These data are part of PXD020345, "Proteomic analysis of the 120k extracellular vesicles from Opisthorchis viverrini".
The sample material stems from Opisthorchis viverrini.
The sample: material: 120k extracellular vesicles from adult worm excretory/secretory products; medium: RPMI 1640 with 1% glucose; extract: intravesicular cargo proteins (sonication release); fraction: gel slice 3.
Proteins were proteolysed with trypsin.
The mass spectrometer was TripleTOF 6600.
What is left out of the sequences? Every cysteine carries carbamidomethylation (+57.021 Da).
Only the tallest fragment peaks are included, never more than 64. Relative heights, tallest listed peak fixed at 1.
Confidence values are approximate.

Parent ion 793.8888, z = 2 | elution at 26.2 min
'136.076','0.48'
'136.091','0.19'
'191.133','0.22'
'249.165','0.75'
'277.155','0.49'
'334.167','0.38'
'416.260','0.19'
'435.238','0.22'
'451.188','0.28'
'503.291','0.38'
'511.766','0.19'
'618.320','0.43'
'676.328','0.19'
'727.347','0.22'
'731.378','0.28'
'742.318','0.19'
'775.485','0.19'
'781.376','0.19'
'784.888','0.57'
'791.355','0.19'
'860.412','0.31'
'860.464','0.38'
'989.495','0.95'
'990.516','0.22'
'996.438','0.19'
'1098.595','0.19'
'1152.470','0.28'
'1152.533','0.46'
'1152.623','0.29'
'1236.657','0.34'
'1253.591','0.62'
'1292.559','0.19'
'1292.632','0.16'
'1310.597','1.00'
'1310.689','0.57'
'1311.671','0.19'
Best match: LYGTYEELDSQLR
Confidence in the match: 99%
Modifications: none; Formula: C70H107N17O25; Calculated monoisotopic mass: 1585.7624 Da; Precursor mass error: +0.4 ppm; Matched intensity: 66%; Backbone bonds with an ion: 9 of 12; Neutral mass: 1585.763 Da; Residues whose order the peaks leave open: L1-Y2, Q11-R13
Ion assignments: 416.260 is y3, 503.291 is y4, 618.320 is y5, 731.378 is y6, 860.464 is y7, 989.495 is y8, 1152.533 is y9, 1253.591 is y10, 1310.597 is y11, 277.155 is b2, 334.167 is b3, 435.238 is b4, 727.347 is b6, 1292.632 is y11-H2O, 249.165 is a2, 784.888 is precursor-H2O^2, 451.188 is GTYE internal, 136.076 is Imm-Y